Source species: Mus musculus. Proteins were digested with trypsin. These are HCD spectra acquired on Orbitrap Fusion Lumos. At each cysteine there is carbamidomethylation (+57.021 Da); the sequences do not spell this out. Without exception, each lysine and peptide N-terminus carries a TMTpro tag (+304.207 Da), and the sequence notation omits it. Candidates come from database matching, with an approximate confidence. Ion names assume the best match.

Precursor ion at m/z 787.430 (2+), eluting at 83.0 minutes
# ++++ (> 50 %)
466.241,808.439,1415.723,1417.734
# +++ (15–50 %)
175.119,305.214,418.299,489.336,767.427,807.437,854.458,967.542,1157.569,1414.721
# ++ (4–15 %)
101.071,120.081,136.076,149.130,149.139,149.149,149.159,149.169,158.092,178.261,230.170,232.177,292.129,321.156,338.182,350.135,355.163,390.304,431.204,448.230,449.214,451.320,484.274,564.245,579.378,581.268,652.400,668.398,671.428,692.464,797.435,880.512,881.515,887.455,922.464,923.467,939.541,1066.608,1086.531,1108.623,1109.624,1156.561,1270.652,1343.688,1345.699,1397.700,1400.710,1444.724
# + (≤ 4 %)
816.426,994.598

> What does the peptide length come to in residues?
10 amino acid residues.

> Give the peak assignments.
175.119 is y1, 338.182 is y2, 466.241 is y3, 581.268 is y4, 807.437 is y6, 922.464 is y7, 1156.561 is y9, 418.299 is b1, 489.336 is b2, 652.400 is b3, 767.427 is b4, 880.512 is b5, 1108.623 is b7, 158.092 is y1-NH3, 321.156 is y2-NH3, 448.230 is y3-H2O, 449.214 is y3-NH3, 564.245 is y4-NH3, 390.304 is a1, 350.135 is int AYD, 101.071 is imm. Q, 136.076 is imm. Y, 305.214 is tag ion, 881.515 is b5 iso1

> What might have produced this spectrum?
LAYDILDQYR
Match confidence: 0.99

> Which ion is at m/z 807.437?
m/z 807.437 is labelled y6, which refers to the last 6 residues (ILDQYR), charge 1+.

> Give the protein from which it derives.
Glutathione S-transferase Mu 3 (Gstm3, P19639), residues 159 to 168 (not unique: other genes encoding it, 1).

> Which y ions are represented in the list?
y1, y2, y3, y4, y6, y7 and y9.

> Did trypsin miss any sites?
No missed sites.